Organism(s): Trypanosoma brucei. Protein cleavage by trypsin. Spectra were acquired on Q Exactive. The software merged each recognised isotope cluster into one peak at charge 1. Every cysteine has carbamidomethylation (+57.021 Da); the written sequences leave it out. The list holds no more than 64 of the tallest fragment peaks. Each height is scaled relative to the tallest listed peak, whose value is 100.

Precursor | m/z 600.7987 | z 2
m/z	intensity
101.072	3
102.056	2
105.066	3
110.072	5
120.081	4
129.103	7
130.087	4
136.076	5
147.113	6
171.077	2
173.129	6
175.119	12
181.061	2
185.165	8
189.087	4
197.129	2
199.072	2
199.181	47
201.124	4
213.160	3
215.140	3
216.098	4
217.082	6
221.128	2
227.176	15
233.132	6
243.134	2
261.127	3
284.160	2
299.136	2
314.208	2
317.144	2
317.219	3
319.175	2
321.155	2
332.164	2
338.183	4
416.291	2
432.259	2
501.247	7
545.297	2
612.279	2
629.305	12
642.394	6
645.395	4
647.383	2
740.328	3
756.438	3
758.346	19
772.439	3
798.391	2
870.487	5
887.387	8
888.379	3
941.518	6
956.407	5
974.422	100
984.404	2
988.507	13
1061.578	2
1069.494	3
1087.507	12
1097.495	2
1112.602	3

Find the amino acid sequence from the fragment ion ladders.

The precursor's neutral mass is 1199.583 Da, given m/z 600.7987 and charge 2+.

y series, reading in from the C-terminus, initial value water plus a proton (19.018):
y1 175.119: +156.101 = R
y2 338.183: +163.064 = Y
y3 501.247: +163.064 = Y
y4 629.305: +128.058 = Q
y5 758.346: +129.041 = E
y6 887.387: +129.041 = E
y7 974.422: +87.035 = S
y8 1087.507: +113.085 = L/I
Between the last y ion and the whole peptide (MH+): 113.08 = L/I

The b series goes from the N-terminus, and its starting value is a proton (1.007):
b2 227.176: +226.169 = maybe L/I + L/I
b3 314.208: +87.032 = S

Matched peptide: LLSEEQYYR. Calculated mass: 1199.582 Da. These steps cannot tell L from I.

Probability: 99%
Fragment assignments: y7 974.422 | a2 199.181 | y5 758.346 | b2 227.176 | y8 1087.507 | y4 629.305 | y1 175.119 | y6 887.387 | y3 501.247 | internal SE 217.082 | internal LS-CO 173.129 | y7-H2O 956.407 | imm. Y 136.076 | internal SE-CO 189.087 | y2 338.183 | internal LS 201.124 | y8-H2O 1069.494 | imm. Q 101.072 | internal SE-H2O 199.072 | imm. E 102.056 | y2-NH3 321.155 | b3 314.208 | y4-NH3 612.279